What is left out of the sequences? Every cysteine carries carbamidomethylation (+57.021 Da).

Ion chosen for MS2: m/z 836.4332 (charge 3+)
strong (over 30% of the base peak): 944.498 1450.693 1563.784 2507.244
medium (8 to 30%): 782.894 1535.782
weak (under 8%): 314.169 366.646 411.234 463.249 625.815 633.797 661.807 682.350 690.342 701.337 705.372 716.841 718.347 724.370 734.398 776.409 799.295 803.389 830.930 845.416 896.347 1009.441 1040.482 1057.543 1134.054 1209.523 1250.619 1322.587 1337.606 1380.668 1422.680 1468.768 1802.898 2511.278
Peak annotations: 463.25 -> y4, 705.37 -> y6 +IE, 776.41 -> y7 +A, 944.50 -> y9 +PA, 734.40 -> y14++, 1040.48 -> b10, 1250.62 -> b12 +PI, 625.82 -> b12++, 690.34 -> b13++ +E, 1450.69 -> b14 +A, 1563.78 -> b15 +I, 830.93 -> b16++ +P, 1802.90 -> b18 +AA, 716.84 -> b14-H2O++, 1535.78 -> a15, 314.17 -> int. IEA
Best candidate: IKPGSEDSPEPIEAIPAAIETNTK
Reliability: fairly high, 90%
PTMs: none; Calculated monoisotopic mass: 2506.2803 Da; Precursor mass error: -1.0 ppm; Intensity explained: 69%; Bond coverage: 9 of 23; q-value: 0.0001; Protein match: Uncharacterized protein (PDIGIT_LOCUS15482, A0A9W4XZE0); Position in protein: 69-92; Peptide ends: one end was not made by the enzyme

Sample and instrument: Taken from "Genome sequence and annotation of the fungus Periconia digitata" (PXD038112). Taxon: Periconia digitata. Digest: trypsin. Instrument for these spectra: timsTOF Pro.